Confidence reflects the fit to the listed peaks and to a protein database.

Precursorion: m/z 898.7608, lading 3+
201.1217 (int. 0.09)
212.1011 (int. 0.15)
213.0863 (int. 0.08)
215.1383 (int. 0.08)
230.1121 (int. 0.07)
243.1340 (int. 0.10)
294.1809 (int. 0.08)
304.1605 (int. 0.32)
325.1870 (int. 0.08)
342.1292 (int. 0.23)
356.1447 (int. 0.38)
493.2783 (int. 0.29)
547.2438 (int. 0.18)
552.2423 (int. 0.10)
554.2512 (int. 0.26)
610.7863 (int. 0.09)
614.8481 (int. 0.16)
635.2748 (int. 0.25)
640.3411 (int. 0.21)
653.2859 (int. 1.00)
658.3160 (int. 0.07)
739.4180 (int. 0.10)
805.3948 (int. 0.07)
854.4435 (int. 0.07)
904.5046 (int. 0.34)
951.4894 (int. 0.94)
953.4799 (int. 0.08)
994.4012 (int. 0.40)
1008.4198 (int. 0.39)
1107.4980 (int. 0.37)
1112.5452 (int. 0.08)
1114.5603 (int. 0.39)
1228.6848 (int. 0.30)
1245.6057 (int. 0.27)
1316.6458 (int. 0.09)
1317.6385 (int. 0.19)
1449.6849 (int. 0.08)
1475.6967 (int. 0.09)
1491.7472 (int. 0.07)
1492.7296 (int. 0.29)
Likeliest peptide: no reliable match
Precursor neutral mass: 2693.261 Da

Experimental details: The specimen is from Mus musculus. Protease used: trypsin. Tandem mass spectra were obtained on Q Exactive by means of HCD fragmentation.